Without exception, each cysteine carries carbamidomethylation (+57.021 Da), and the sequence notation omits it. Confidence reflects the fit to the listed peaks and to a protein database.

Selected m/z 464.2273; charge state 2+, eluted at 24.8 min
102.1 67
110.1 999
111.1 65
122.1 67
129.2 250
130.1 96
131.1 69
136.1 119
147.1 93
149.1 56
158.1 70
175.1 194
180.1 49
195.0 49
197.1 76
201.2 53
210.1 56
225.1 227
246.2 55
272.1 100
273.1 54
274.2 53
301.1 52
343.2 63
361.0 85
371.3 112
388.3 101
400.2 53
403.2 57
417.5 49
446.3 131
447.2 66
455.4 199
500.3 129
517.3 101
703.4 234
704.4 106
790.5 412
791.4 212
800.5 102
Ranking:
  HSWEVNR [99%]
Modifications: none | Monoisotopic mass: 926.4359 Da | Share of listed intensity explained: 45% | Observed mass: 926.440 Da | Order not fixed by the main ion series: V5-N6
Peaks accounted for:
102.1 67 unassigned
110.1 999 unassigned
111.1 65 unassigned
122.1 67 unassigned
129.2 250 unassigned
130.1 96 unassigned
131.1 69 unassigned
136.1 119 unassigned
147.1 93 unassigned
149.1 56 unassigned
158.1 70 y1-NH3
175.1 194 y1
180.1 49 unassigned
195.0 49 unassigned
197.1 76 a2
201.2 53 unassigned
210.1 56 unassigned
225.1 227 b2
246.2 55 unassigned
272.1 100 y2-NH3
273.1 54 unassigned
274.2 53 unassigned
301.1 52 unassigned
343.2 63 y5-H2O^2+
361.0 85 unassigned
371.3 112 y3-NH3
388.3 101 y3
400.2 53 unassigned
403.2 57 unassigned
417.5 49 unassigned
446.3 131 unassigned
447.2 66 unassigned
455.4 199 parent-H2O^2+
500.3 129 y4-NH3
517.3 101 y4
703.4 234 y5
704.4 106 y5 M+1
790.5 412 y6
791.4 212 y6 M+1
800.5 102 unassigned

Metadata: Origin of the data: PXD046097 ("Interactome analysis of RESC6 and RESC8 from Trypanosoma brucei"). Organism of origin: Trypanosoma brucei. Sample conditions: strain: procyclic form 29-13; material: mitochondrial extract; extract: streptavidin pulldown of biotinylated proteins; genotype: RESC6-TurboID, RESC14 RNAi. Proteins were digested with trypsin. MS instrument: Orbitrap Fusion Lumos | fragmentation: HCD. Low-resolution MS/MS; allow 0.5 m/z on fragment masses.